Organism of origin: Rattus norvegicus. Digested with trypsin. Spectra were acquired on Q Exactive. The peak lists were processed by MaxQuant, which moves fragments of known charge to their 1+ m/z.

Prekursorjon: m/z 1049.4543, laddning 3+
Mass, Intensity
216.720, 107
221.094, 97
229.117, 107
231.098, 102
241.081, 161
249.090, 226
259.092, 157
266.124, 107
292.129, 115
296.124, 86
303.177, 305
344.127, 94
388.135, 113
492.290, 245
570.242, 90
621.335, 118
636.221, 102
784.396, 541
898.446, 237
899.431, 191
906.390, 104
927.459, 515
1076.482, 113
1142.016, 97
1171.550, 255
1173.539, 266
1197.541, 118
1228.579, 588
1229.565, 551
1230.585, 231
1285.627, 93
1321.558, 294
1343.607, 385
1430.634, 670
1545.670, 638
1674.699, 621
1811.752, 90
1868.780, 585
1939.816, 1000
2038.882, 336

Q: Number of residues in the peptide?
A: Residue count: 27.

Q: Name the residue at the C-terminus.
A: Arginine (R).

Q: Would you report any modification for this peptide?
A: Yes. Reportable: oxidation on M1, deamidation on N17 and carbamidomethylation on C19.

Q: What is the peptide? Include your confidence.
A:
1) M[Oxidation]TEEEVEMLVAGHEDSN[Deamidated]GC[Carbamidomethyl]INYEAFVR (high)

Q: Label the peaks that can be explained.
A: y4 (492.290), y5 (621.335), y6 (784.396), y7 (898.446), y9 (1171.550), y10 (1228.579), y11 (1343.607), y12 (1430.634), y13 (1545.670), y14 (1674.699), y15 (1811.752), y15(2+) (906.390), y16 (1868.780), y17 (1939.816), y18 (2038.882), y19(2+) (1076.482), y20(2+) (1142.016), b2 (249.090), b5 (636.221), y21-H2O(2+) (1197.541), a2 (221.094), internal EV (229.117), internal TE (231.098), internal EE-H2O (241.081), internal EE (259.092), internal AGH (266.124), internal EEE (388.135)